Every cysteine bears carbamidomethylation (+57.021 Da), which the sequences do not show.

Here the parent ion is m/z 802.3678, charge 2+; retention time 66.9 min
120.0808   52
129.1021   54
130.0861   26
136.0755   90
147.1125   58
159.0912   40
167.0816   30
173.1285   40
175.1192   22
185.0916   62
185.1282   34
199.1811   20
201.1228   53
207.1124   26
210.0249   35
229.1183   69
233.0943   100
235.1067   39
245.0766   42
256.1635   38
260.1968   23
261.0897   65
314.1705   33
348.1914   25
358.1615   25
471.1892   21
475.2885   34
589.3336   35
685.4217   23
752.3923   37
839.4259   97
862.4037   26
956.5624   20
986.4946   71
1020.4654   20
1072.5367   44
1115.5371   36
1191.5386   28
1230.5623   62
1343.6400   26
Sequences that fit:
1. EMLDEFSYNSQLK [confident]
Molecular formula: C70H106N16O25S | Calculated monoisotopic mass: 1602.7236 Da | Precursor mass error: -1.6 ppm | Matched intensity: 68% | Bond coverage: 10 of 12 | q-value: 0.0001 | Precursor neutral mass: 1602.721 Da | Residues the ladder does not order: E1-M2, S10-Q11
Identified fragments:
120.08 Imm-F
129.10 y1-H2O
130.09 y1-NH3
136.08 Imm-Y
147.11 y1
201.12 internal LD-CO
207.11 internal FS-CO
229.12 internal LD
233.09 a2
235.11 internal FS
245.08 internal DE
260.20 y2
261.09 b2
358.16 internal LDE
471.19 b4-H2O
475.29 y4
589.33 y5
752.39 y6
839.43 y7
986.49 y8
1115.54 y9
1230.56 y10
1343.64 y11

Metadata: Recorded for this sample: organism: human gut metagenome; material: feces; clinical group: healthy; extract: protein fraction from sequential DNA/RNA/protein extraction, in-gel tryptic digest. Enzymatic digestion was performed using trypsin. The instrument in this experiment was Q Exactive HF.